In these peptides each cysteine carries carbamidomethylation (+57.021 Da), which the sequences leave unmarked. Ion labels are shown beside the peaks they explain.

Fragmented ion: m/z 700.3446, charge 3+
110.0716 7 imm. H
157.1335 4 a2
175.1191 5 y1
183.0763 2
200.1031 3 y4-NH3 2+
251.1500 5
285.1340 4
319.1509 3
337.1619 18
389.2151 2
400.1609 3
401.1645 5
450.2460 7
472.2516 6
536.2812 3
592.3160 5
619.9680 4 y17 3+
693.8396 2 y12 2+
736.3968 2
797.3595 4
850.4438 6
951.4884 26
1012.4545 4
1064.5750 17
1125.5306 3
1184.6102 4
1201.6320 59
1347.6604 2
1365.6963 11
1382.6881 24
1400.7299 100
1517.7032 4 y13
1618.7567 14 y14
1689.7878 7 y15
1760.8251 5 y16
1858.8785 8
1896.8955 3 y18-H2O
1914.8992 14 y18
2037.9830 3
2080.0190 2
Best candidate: ALGPAATMAVELHYEEGSPR
Confidence in the match: 90%
Not ruled out: none close
Modified residues: none
Theoretical neutral mass: 2098.0153 Da
Precursor error: -1.6 ppm
Share of listed intensity explained: 18%
Cleavages seen: 8 of 19
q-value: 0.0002
Source protein: Phospholipid transfer protein C2CD2L (C2CD2L, O14523)
Protein's organism: Homo sapiens
Neutral mass: 2098.012 Da
Residues whose order the peaks leave open: A1-L2, A9-P19

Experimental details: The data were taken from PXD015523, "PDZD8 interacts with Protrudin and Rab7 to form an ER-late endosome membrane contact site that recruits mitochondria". The sample analysed here came from Homo sapiens. Experimental condition: strain: HCT116; material: cells; treatment: DSP crosslinking; extract: immunoprecipitation, on-bead tryptic digest. Peptides were produced with trypsin as the protease. Data were collected on Q Exactive Plus. Charge deconvolution was applied to those fragments whose charge was readable.